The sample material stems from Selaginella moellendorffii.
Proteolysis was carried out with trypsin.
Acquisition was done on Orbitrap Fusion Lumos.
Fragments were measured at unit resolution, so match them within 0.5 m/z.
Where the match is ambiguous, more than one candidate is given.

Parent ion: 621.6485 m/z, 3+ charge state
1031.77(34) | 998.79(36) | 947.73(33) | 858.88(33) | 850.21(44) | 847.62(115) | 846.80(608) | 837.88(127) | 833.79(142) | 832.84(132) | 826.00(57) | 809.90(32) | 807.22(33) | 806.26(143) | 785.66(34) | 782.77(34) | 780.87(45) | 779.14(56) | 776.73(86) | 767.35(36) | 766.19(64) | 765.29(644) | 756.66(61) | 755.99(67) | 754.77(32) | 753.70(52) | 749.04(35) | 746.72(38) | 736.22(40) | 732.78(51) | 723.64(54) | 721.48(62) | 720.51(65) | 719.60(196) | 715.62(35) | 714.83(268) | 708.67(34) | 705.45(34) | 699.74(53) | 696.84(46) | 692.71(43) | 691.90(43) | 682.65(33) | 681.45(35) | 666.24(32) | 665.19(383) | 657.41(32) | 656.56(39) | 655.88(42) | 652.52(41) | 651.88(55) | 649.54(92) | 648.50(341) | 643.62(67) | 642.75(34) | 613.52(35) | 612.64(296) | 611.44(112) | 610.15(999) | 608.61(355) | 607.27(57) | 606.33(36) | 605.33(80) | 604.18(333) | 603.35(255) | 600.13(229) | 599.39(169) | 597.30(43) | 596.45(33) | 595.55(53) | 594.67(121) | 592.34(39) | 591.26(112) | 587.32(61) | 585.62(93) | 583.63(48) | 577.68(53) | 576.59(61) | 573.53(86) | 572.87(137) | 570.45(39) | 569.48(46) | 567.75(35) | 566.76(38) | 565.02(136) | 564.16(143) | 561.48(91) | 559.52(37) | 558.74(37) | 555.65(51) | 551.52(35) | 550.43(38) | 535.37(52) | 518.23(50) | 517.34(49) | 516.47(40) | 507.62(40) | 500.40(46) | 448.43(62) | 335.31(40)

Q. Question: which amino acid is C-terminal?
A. Lysine, K.

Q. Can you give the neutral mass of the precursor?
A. That works out to 1861.924 Da: (m/z − 1.00728) × 3.

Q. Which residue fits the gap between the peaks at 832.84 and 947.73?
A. They sit 114.89 apart, and that matches aspartate (D) (residue mass 115.03).

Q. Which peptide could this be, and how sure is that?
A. GNYTVMHLDLASLDSVK, 0.99

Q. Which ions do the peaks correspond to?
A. y4 at 448.43, y5 at 561.48, y6 at 648.50, y7 at 719.60, y8 at 832.84, y9 at 947.73, y12++ at 665.19, y13++ at 714.83, y14++ at 765.29, y15++ at 846.80, b3 at 335.31, b5 at 535.37, b10++ at 572.87, b11++ at 608.61, b10-H2O++ at 564.16, y11++ or b11-H2O++ at 599.39, y6 M+1 at 649.54, y7 M+1 at 720.51